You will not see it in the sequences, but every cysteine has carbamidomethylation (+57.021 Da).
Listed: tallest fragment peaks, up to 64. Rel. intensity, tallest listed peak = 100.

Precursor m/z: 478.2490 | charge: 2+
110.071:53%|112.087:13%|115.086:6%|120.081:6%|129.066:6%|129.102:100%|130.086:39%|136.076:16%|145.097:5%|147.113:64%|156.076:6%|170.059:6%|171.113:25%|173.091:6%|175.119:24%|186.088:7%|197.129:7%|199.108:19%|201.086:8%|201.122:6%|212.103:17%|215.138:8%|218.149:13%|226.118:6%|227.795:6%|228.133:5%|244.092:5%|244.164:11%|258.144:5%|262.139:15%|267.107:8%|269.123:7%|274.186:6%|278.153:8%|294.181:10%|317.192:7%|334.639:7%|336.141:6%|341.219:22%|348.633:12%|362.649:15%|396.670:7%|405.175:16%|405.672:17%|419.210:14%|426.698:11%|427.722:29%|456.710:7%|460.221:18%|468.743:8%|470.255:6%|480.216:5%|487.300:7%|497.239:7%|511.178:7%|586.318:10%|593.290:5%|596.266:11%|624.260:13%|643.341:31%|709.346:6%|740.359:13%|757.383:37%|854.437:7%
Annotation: 147.113 y1+ +K | 262.139 y2+ +D | 586.318 y5+ +PNI | 643.341 y6+ +G | 757.383 y7+ +N | 854.437 y8+ +P | 427.722 y8++ | 199.108 b2+ +TP | 129.102 y1-H2O+ | 130.086 y1-NH3+ | 740.359 y7-NH3+ | 419.210 y8-NH3++ | 171.113 a2+ | 269.123 internal PNG
Peptide: TPNGPNIDK
Probability: 0.90
Formula: C40H66N12O15; Theoretical neutral mass: 954.4771 Da; Mass error: +6.7 ppm; Share of listed intensity explained: 45%; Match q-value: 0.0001; Protein: Heat shock protein 105 kDa (Hsph1, Q61699); Taxon: Mus musculus; Measured neutral mass: 954.483 Da

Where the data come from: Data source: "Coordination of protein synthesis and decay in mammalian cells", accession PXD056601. The sample is from Mus musculus. Digestion of the proteins employed trypsin. Setup: Orbitrap Exploris 480, HCD.